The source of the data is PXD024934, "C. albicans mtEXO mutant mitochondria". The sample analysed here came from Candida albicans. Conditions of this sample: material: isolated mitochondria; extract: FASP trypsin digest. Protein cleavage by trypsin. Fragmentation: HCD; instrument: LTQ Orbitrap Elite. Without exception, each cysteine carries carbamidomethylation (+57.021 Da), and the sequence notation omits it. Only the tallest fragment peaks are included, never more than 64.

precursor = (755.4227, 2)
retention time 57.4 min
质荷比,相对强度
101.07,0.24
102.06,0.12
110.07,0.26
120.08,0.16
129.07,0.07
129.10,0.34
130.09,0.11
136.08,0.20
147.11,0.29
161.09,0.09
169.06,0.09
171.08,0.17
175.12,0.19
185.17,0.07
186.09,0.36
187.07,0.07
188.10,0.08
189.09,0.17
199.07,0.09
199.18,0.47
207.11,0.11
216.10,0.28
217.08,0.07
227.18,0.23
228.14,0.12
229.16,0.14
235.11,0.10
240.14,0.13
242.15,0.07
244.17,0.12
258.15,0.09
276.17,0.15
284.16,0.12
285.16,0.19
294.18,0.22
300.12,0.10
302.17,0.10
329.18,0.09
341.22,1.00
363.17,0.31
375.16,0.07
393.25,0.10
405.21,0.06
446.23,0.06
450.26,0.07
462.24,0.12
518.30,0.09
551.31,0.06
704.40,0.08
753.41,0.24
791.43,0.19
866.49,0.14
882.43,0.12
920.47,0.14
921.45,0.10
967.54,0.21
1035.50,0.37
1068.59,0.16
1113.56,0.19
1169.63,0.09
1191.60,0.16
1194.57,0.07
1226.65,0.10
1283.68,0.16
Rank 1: LLNTTTITTTTTTK
Certainty: 0.99
Other contenders: none close
Chemical formula: C64H116N16O25 | Explained intensity: 35% | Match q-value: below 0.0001 | Protein: Uncharacterized protein (CAALFM_C502590CA, A0A1D8PNG7) | Position in protein: 448-461 | Species: Candida albicans | Residues the ladder does not order: none
Assignments: y1+ at 147.11 | y4+ at 450.26 | y5+ at 551.31 | y7+ at 753.41 | y8+ at 866.49 | y9+ at 967.54 | y10+ at 1068.59 | y11+ at 1169.63 | y12+ at 1283.68 | b2+ at 227.18 | b3+ at 341.22 | y1-H2O+ at 129.10 | y1-NH3+ at 130.09 | a2+ at 199.18 | int LNT at 329.18